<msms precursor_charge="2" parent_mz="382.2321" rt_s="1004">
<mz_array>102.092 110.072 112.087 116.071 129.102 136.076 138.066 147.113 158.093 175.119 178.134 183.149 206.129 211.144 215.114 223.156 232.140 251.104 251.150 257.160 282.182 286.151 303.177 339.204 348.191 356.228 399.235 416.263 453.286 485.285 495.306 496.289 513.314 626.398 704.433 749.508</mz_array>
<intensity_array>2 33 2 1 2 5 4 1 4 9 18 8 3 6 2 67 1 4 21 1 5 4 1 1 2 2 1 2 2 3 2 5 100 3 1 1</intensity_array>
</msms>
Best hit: HIPLAGR
How sure: very strong, 99%
PTMs: none; Elemental formula: C34H58N12O8; Monoisotopic mass: 762.4501 Da; Protein's organism: Acanthamoeba castellanii; Precursor neutral mass: 762.450 Da; Stretches of unproven order: none
Annotation:
mz,ion
110.072,immonium H
112.087,immonium R-NH3
158.093,y1-NH3
175.119,y1
183.149,internal-IP-CO
211.144,internal-IP
215.114,y2-NH3
223.156,a2
232.140,y2
251.150,b2
257.160,y5^2+
282.182,internal-PLA
286.151,y3-NH3
303.177,y3
339.204,internal-PLAG
399.235,y4-NH3
416.263,y4
496.289,y5-NH3
513.314,y5
626.398,y6

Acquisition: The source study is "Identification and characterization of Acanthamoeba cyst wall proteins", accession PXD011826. Species sampled: Acanthamoeba castellanii str. Neff. Proteomic identification of cyst wall proteins of Acanthamoeba castellanii from purified mature cyst walls. Biological replicates were digested in solution or in gel with trypsin or chymotrypsin and analysed by LC-MS/MS to identify lectin families. The sample: strain: Neff; material: purified mature cyst walls. Proteolytic enzyme: trypsin.